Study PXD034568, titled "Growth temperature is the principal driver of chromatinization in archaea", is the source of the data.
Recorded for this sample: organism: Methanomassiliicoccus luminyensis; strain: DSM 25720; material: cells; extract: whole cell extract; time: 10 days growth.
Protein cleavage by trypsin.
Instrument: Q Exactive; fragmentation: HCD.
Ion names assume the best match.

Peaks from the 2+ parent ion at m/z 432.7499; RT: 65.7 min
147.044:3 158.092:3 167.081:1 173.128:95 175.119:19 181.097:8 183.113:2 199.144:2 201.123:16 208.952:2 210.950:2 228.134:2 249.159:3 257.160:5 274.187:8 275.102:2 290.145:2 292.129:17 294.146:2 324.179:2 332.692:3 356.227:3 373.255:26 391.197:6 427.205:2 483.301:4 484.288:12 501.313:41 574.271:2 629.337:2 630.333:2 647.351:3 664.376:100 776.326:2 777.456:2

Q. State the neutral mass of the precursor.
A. The expression (m/z − 1.00728) × 2 evaluates to 863.485 Da.

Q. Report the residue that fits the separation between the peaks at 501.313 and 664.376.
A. The separation is 163.063, consistent with tyrosine (Y) at residue mass 163.063.

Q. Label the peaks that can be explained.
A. 158.09 y1-17, 173.13 a2, 175.12 y1, 183.11 b2-18, 199.14 VV internal, 201.12 b2, 228.13 QV internal, 257.16 y2-17, 274.19 y2, 292.13 YQ internal, 324.18 y5-17^2+, 332.69 y5^2+, 356.23 y3-17, 373.26 y3, 391.20 YQV internal, 483.30 y4-18, 484.29 y4-17, 501.31 y4, 647.35 y5-17, 664.38 y5, 777.46 y6

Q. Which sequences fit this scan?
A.
1. SLYQVVR, 0.99